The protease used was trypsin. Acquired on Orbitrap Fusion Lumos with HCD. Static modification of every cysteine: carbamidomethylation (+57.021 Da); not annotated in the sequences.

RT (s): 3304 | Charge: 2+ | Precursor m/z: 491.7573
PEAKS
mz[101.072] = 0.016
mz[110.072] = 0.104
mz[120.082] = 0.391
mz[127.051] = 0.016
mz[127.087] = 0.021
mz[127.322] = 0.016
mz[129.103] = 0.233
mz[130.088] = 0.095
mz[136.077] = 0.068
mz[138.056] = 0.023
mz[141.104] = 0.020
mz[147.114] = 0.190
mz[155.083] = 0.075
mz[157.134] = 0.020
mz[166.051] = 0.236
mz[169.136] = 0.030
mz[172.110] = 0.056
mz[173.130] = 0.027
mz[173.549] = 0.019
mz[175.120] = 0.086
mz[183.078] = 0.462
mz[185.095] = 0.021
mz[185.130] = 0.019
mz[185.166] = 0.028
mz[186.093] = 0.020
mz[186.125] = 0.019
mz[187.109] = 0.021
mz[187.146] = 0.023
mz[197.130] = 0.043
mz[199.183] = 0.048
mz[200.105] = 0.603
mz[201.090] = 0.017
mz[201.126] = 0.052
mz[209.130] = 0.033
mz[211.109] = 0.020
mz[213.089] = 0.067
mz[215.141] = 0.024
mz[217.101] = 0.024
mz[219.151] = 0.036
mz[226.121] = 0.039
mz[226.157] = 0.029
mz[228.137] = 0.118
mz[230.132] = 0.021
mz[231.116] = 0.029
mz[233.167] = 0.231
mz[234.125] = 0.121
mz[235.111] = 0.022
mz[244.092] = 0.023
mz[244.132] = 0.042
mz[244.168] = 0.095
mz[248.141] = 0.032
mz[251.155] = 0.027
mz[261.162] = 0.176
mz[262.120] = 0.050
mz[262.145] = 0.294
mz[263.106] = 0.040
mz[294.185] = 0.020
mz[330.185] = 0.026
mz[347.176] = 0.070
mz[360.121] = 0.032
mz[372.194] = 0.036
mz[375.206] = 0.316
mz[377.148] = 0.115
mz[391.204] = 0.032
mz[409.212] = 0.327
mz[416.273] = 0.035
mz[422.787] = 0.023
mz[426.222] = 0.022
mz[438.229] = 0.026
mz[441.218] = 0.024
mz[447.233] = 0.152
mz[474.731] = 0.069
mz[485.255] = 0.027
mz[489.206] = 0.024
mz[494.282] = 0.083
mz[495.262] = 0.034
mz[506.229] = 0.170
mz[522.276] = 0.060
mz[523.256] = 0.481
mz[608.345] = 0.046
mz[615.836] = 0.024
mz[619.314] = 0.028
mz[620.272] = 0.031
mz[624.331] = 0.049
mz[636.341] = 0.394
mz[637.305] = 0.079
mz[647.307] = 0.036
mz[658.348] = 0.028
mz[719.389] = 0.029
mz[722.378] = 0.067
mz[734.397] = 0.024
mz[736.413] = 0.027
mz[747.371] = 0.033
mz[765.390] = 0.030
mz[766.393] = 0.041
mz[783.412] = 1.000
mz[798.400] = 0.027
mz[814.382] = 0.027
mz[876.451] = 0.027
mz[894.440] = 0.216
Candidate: AQFLNFDK
Certainty: high
Molecular formula: C46H67N11O13 | Calculated mass: 981.4920 Da | Precursor mass error: +8.2 ppm | Intensity explained: 71% | Bond coverage: 6 of 7 | Neutral mass: 981.500 Da | Specificity: one end was not made by the enzyme | Order taken from the database: A1-Q2
Peaks accounted for: 147.114 [y1]; 262.145 [y2]; 409.212 [y3]; 523.256 [y4]; 636.341 [y5]; 783.412 [y6]; 200.105 [b2]; 347.176 [b3]; 129.103 [y1-H2O]; 130.088 [y1-NH3]; 244.132 [y2-H2O]; 391.204 [y3-H2O]; 506.229 [y4-NH3]; 619.314 [y5-NH3]; 894.440 [y7-NH3]; 447.233 [y7-H2O++]; 183.078 [b2-NH3]; 172.110 [a2]; 228.137 [int LN]; 233.167 [int FL-CO]; 234.125 [int NF-CO]; 235.111 [int FD-CO]; 261.162 [int FL]; 262.120 [int NF]; 263.106 [int FD]; 375.206 [int FLN]; 377.148 [int NFD]; 522.276 [int FLNF]; 101.072 [imm Q]; 120.082 [imm F]